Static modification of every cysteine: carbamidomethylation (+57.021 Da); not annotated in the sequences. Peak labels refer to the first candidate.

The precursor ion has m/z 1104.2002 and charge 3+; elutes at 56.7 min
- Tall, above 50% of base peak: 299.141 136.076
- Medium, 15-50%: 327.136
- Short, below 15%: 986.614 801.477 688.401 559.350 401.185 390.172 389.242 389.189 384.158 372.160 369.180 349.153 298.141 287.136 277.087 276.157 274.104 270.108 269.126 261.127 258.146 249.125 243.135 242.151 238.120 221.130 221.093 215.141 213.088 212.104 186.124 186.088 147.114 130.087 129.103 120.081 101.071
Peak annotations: 101.071 (imm Q) | 120.081 (imm F) | 129.103 (y1-H2O) | 130.087 (y1-NH3) | 136.076 (imm Y) | 147.114 (y1) | 186.088 (GQ internal) | 186.124 (GK internal) | 215.141 (LE-CO internal) | 221.093 (YG internal) | 221.130 (TF-CO internal) | 242.151 (LQ internal) | 243.135 (LE internal) | 249.125 (TF internal) | 258.146 (y2-H2O) | 261.127 (M(ox)L internal) | 269.126 (GQT-H2O internal) | 274.104 (ADS internal) | 276.157 (y2) | 277.087 (EM(ox) internal) | 287.136 (GQT internal) | 299.141 (a2) | 327.136 (b2) | 349.153 (YGQ internal) | 372.160 (LEM(ox)-H2O internal) | 384.158 (b3) | 389.189 (M(ox)LQ internal) | 389.242 (y3) | 390.172 (LEM(ox) internal) | 559.350 (y5) | 801.477 (y7)
Proposed peptide: YYGQTFADSILEM(ox)LQCASDDGKLEAVLEK (90%)
Matched intensity: 89%
Protein match: Myoglobin (CSKR_112293, Q8T6J8)
Organism: Clonorchis sinensis

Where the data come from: Organisms in this study: Rattus norvegicus and Clonorchis sinensis. Proteins in urea lysis buffer were acetone precipitated, reduced, alkylated and trypsin digested, then desalted on Strata X SPE. NanoLC (EASY-nLC 1000, C18) coupled to an LTQ Orbitrap Elite, data-dependent top-20 HCD. Conditions of this sample: time: adult stage. Peptides were generated by digestion with trypsin. Data were collected on LTQ Orbitrap Elite.